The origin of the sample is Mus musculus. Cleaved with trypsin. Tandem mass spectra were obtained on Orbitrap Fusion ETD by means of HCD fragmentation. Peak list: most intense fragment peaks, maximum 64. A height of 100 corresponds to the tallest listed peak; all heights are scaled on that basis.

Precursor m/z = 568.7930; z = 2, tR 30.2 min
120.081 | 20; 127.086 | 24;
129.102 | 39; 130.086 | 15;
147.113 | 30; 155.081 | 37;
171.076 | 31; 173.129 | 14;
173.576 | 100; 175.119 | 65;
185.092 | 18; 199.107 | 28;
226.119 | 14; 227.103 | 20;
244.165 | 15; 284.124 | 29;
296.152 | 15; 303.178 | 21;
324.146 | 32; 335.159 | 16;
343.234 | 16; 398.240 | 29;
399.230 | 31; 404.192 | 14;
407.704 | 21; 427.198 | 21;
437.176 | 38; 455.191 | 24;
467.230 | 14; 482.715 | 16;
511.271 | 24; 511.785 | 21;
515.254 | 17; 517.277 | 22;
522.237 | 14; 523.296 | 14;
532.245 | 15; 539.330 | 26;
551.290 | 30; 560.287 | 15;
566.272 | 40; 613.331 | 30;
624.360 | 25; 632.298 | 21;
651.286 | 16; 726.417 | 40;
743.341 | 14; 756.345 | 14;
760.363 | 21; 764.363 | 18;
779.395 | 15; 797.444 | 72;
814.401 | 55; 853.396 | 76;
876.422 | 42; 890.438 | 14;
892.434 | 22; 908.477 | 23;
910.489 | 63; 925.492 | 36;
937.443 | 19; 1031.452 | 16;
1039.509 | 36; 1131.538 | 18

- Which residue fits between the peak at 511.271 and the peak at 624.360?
  A residue mass of 113.084, that of leucine or isoleucine (L/I), matches the observed gap of 113.089.

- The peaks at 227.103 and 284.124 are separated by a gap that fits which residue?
  Gap 57.021: glycine (G), residue mass 57.021.

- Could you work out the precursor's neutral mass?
  1135.571 Da; that is (m/z − 1.00728) times 2.

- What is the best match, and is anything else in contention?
  #1 PEGTQLQAHR	confident

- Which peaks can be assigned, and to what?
  y1 = 175.119, y4 = 511.271, y5 = 624.360, y8 = 910.489, y9 = 1039.509, b2 = 227.103, b3 = 284.124, a2 = 199.107, p-NH3++ = 560.287

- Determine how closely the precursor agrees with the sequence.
  With a calculated m/z of 568.7940, the error comes to -1.7 ppm.

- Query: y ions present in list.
  y1, y4, y5, y8 and y9.